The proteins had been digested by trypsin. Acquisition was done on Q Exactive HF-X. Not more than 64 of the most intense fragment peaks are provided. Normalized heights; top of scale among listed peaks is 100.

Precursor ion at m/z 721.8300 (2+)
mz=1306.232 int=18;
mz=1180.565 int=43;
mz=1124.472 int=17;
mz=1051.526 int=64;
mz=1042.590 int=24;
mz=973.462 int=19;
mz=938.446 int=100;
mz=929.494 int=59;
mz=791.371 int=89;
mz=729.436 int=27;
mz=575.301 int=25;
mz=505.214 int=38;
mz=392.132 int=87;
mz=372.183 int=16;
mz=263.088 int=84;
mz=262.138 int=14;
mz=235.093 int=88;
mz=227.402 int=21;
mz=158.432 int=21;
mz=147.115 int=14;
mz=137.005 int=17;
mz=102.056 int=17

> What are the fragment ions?
y1 at 147.115, y2 at 262.138, y5 at 575.301, y7 at 791.371, y8 at 938.446, y9 at 1051.526, y10 at 1180.565, b2 at 263.088, b3 at 392.132, b4 at 505.214, a2 at 235.093, Imm-E at 102.056

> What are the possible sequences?
1) C(mmts)LELFSELAEDK	firm, 99%